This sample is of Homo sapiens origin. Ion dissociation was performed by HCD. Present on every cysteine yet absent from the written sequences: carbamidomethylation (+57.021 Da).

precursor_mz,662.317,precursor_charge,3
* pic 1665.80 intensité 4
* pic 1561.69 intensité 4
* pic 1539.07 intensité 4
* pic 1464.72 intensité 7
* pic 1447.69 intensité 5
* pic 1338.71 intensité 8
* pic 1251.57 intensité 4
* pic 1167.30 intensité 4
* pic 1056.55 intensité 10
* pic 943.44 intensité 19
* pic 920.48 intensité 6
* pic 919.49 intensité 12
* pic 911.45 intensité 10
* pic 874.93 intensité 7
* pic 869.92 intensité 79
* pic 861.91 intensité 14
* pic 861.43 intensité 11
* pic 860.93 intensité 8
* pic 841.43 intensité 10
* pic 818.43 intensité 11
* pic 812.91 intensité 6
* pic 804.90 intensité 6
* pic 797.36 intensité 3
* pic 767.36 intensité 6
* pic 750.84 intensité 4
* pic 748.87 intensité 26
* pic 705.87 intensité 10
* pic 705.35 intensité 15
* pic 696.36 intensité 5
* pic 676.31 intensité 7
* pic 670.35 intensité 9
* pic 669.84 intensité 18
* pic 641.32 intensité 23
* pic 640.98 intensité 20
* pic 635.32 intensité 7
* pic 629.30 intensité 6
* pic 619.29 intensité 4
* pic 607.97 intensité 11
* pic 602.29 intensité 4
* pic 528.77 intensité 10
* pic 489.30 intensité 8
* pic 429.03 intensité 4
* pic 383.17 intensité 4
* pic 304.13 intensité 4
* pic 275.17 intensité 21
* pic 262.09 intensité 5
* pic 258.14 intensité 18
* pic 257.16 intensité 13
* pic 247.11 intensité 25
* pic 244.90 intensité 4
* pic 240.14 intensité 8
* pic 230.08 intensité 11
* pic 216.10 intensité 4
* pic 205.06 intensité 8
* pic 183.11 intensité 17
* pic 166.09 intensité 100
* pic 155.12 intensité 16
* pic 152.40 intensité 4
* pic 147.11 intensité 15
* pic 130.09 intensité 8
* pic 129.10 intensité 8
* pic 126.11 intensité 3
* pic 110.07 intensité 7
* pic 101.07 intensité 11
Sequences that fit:
1. VM[+15.9949]GGQSAGPQHTEAETIQK, very high, 99%
Modified residues: oxidation on M2 | Chemical formula: C81H133N25O31S | Monoisotopic mass: 1983.9320 Da | Matched intensity: 58% | Cleavages seen: 14 of 18 | Protein match: General vesicular transport factor p115 (USO1, O60763) | Neutral mass: 1983.929 Da | Order taken from the database: P9-Q10, E13-E15, T16-I17
Assignments: y1 +K = 147.11, y2 +Q = 275.17, y4 +TI = 489.30, y7 +EAE = 818.43, y8 +T = 919.49, y9 2+ +H = 528.77, y11 2+ +PQ = 641.32, y12 2+ +G = 669.84, y13 2+ +A = 705.35, y14 2+ +S = 748.87, y15 2+ +Q = 812.91, y17 2+ +GG = 869.92, y18 2+ +M[+15.9949] = 943.44, y18 3+ = 629.30, b2 +VM[+15.9949] = 247.11, b3 +G = 304.13, y1-H2O = 129.10, y1-NH3 = 130.09, y2-H2O = 257.16, y2-NH3 = 258.14, y17-H2O 2+ = 860.93, b2-CH4SO = 183.11, b3-CH4SO = 240.14, precursor-CH4SO 3+ = 640.98, int M[+15.9949]G = 205.06, int M[+15.9949]GG = 262.09, immonium Q = 101.07, immonium H = 110.07, y17-H2O 2+ 13C = 861.43